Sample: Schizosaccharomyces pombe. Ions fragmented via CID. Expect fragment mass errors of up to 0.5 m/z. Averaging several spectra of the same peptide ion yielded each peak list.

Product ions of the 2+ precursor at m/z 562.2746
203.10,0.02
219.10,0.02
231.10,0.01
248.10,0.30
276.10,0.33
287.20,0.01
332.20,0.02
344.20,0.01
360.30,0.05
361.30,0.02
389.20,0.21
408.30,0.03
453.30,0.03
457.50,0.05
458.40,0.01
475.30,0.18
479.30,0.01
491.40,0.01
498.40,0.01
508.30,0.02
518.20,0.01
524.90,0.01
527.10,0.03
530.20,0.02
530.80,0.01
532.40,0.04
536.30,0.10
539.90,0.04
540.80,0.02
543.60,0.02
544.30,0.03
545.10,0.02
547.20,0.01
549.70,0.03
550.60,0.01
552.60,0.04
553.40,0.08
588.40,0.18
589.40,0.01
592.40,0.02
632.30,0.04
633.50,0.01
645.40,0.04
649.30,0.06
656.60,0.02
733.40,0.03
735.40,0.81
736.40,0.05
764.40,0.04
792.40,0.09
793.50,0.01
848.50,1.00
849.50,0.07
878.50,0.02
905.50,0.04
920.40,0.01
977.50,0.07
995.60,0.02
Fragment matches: 276.10 is y2, 360.30 is b3, 361.30 is b3 isotope, 389.20 is y3, 536.30 is y4, 553.40 is precursor-H2O 2+, 588.40 is b5, 589.40 is b5 isotope, 632.30 is y5-H2O, 735.40 is b6, 736.40 is b6 isotope, 764.40 is y6, 848.50 is b7, 849.50 is b7 isotope, 977.50 is b8
ID: DFPNNFLEK
Estimated probability: 0.95
Bonds covered: 5 of 8
Protein match: Gamma-tubulin complex subunit mod21 (mod21, Q9UT52)
Location: 442-450
Protein's organism: Schizosaccharomyces pombe
Residues whose order the peaks leave open: D1-P3